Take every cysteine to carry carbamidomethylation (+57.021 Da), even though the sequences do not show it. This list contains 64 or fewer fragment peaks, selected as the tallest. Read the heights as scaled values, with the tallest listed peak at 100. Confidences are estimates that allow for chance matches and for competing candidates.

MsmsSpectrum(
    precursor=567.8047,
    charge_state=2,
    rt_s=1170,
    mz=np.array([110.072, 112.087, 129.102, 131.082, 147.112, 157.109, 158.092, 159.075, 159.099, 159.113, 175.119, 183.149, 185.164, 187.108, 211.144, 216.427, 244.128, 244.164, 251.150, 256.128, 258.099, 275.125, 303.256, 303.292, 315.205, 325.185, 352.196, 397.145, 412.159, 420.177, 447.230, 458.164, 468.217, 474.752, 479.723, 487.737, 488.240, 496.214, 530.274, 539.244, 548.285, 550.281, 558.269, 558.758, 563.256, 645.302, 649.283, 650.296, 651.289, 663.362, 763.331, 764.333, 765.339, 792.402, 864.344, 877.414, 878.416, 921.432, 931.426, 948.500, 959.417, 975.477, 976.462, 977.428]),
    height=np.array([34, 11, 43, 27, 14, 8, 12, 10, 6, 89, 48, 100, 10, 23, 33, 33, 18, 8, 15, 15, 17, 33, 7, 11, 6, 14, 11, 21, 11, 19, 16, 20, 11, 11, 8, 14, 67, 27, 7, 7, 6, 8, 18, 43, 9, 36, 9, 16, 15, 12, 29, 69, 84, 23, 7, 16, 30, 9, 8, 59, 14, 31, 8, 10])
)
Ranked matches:
1. SVGVETGETKK (99%)
Modifications: none; Chemical formula: C47H83N13O19; Calculated mass: 1133.5928 Da; Intensity explained: 21%; From protein: Gamma-aminobutyric acid receptor subunit delta (GABRD, O14764); Location: 393-403; Neutral mass: 1133.595 Da
Matched peaks: 159.113 [a2]; 948.500 [y9]; 129.102 [y1-H2O]; 187.108 [b2]; 792.402 [y7]; 244.128 [b3]; 147.112 [y1]; 325.185 [b4-H2O]; 663.362 [y6]; 474.752 [y9(2+)]

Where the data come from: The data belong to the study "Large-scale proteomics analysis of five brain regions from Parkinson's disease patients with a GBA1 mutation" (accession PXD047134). Sample from Homo sapiens. Sample conditions: material: brain tissue; clinical group: idiopathic Parkinson's disease. Enzyme: trypsin. Spectra were recorded on Q Exactive HF using HCD fragmentation.